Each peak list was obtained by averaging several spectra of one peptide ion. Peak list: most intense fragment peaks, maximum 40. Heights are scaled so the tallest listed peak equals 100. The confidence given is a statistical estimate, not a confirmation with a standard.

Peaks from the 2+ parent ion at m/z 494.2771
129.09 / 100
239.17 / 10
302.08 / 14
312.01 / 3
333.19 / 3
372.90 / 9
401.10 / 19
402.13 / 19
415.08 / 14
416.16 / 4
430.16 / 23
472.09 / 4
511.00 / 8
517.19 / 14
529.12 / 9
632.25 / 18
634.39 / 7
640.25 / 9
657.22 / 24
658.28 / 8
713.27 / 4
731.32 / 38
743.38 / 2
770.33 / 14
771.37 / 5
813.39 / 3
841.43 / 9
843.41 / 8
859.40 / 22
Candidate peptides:
* KQVDDAIAK (high, 99%)
PTMs: none | Calculated mass: 986.5397 Da | Intensity explained: 71% | Bond coverage: 7 of 8 | Order not fixed by the main ion series: D5-A6
Peak annotations:
129.09 / 100 <y1-H2O>
239.17 / 10 <b2-H2O>
302.08 / 14 <?>
312.01 / 3 <?>
333.19 / 3 <?>
372.90 / 9 <?>
401.10 / 19 <?>
402.13 / 19 <?>
415.08 / 14 <?>
416.16 / 4 <?>
430.16 / 23 <y8++>
472.09 / 4 <?>
511.00 / 8 <?>
517.19 / 14 <y5>
529.12 / 9 <?>
632.25 / 18 <y6>
634.39 / 7 <?>
640.25 / 9 <b6-NH3>
657.22 / 24 <b6>
658.28 / 8 <b6 iso1>
713.27 / 4 <y7-H2O>
731.32 / 38 <y7>
743.38 / 2 <?>
770.33 / 14 <b7>
771.37 / 5 <b7 iso1>
813.39 / 3 <a8>
841.43 / 9 <b8>
843.41 / 8 <?>
859.40 / 22 <y8>

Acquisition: Sampled organism(s): Zea mays. Acquired with HCD fragmentation. Expect fragment mass errors of up to 0.5 m/z.